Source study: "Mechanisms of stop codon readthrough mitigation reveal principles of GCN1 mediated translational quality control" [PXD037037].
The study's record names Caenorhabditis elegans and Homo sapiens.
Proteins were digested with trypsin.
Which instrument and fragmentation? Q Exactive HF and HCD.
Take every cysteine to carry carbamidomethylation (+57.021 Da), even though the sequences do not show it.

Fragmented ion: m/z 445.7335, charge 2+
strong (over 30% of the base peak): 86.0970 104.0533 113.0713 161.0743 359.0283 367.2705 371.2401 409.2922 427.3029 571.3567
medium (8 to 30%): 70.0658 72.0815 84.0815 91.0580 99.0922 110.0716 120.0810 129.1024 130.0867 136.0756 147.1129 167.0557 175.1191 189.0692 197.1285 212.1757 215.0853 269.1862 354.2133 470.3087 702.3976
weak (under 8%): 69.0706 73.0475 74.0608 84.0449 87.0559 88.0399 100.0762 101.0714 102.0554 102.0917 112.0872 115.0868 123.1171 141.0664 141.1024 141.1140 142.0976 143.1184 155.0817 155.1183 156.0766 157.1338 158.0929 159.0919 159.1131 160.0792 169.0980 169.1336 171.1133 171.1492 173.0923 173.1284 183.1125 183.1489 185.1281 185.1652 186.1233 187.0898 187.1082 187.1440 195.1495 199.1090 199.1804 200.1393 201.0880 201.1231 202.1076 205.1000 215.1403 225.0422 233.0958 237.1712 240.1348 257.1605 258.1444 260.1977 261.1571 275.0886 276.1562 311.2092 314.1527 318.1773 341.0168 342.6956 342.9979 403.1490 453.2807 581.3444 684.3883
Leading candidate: GMMTVPVR [near certain, 99%]
Modifications: none
Formula: C37H67N11O10S2
Calculated monoisotopic mass: 889.4514 Da
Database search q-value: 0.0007
Residues whose order the peaks leave open: G1-M2, P6-V7
Fragment assignments: 175.1191 y1; 371.2401 y3; 470.3087 y4; 571.3567 y5; 702.3976 y6; 189.0692 b2; 158.0929 y1-NH3; 257.1605 y2-NH3; 354.2133 y3-NH3; 453.2807 y4-NH3; 684.3883 y6-H2O; 342.6956 y6-H2O++; 403.1490 b4-H2O; 161.0743 a2; 70.0658 imm P; 72.0815 imm V; 74.0608 imm T; 104.0533 imm M; 112.0872 imm R-NH3